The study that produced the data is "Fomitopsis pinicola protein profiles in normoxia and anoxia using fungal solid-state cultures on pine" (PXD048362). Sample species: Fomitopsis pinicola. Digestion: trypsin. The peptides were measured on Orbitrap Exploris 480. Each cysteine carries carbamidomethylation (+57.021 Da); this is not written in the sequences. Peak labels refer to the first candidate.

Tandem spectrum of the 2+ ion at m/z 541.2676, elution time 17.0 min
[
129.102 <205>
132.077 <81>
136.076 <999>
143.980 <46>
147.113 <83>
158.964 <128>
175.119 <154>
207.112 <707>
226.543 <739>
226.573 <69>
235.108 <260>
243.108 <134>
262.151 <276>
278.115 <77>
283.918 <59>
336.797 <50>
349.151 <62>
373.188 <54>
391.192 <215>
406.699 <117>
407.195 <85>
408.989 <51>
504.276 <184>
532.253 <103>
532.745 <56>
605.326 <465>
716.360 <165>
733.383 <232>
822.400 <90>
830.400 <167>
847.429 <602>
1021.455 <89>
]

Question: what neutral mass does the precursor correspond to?
1080.521 Da, from (m/z − 1.00728) × 2.

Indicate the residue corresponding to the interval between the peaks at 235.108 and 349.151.
The match is asparagine (N): gap 114.043, residue mass 114.043.

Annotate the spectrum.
{"175.12": "y1", "262.15": "y2", "391.19": "y3", "504.28": "y4", "605.33": "y5", "733.38": "y6", "847.43": "y7", "235.11": "b2", "349.15": "b3", "716.36": "y6-NH3", "830.40": "y7-NH3", "207.11": "a2", "243.11": "int(NQ)", "278.12": "int(YN)", "136.08": "imm Y"}

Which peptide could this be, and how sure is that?
AYNQTIESR
P(correct): 99%
Next best: none close

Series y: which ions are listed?
y1, y2, y3, y4, y5, y6 and y7.

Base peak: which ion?
At m/z 136.076 the ion is imm Y, which denotes the immonium ion of tyrosine.

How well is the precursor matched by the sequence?
Error in ppm: +0.6 (calculated m/z 541.2673).

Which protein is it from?
Uncharacterized protein (DAEQUDRAFT_747670, A0A165L4D4, Daedalea quercina), residues 134 to 142 (other genes whose proteins hold it: 1).